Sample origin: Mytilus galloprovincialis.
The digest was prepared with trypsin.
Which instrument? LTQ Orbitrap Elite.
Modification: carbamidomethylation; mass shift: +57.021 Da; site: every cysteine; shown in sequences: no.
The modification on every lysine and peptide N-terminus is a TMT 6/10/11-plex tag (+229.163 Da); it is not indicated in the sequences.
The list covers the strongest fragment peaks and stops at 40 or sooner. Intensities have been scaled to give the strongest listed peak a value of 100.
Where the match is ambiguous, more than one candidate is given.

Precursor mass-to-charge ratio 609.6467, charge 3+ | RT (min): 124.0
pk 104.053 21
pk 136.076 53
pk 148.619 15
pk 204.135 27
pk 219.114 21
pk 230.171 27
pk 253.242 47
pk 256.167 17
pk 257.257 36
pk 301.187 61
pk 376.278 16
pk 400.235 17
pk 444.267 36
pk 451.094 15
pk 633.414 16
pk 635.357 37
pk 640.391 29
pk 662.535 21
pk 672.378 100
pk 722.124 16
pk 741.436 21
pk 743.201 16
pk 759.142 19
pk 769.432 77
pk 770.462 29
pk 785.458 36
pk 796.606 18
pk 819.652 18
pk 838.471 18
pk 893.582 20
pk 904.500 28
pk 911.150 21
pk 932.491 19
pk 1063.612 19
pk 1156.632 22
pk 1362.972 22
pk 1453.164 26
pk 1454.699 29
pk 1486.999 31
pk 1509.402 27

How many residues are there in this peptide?
12 residues.

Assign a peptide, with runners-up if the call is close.
DVPVEYMEGDSK, confident

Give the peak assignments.
376.28,y1
635.36,y4
444.27,b2
640.39,b4
769.43,b5
932.49,b6
741.44,a5
904.50,a6
104.05,M immonium
136.08,Y immonium
230.17,intact tag

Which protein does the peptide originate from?
Protein TBATA (MGAL_10B048686, A0A8B6BVV3), residues 288 to 299.

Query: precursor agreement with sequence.
The error is +0.5 ppm relative to the theoretical m/z of 609.6464.